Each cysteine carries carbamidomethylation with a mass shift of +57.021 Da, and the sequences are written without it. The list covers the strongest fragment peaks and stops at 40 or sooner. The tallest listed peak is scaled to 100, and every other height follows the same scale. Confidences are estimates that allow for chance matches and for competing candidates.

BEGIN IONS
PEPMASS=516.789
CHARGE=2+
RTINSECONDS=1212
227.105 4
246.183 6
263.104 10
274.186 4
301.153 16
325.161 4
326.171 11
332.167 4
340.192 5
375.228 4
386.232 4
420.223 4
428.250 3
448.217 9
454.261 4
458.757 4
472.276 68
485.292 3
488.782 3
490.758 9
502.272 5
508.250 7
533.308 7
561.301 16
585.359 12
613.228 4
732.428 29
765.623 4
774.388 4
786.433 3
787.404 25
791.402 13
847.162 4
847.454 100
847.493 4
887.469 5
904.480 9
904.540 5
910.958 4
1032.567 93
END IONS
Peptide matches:
* GKDFIPEVK (0.99)
Theoretical neutral mass: 1031.5651 Da
Explained intensity: 78%
Order taken from the database: G1-K2, V8-K9
Identified fragments:
mz,ion
246.183,y2 +VK
375.228,y3 +E
472.276,y4 +P
585.359,y5 +I
732.428,y6 +F
847.454,y7 +D
301.153,b3 +GKD
448.217,b4 +F
561.301,b5 +I
787.404,b7 +PE
454.261,y4-H2O
420.223,a4
533.308,a5
1032.567,parent
263.104,internal DF
326.171,internal PEV

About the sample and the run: Conditions of this sample: organism: Oncorhynchus mykiss. Peptides were produced with trypsin as the protease. Mass spectrometer: timsTOF Pro.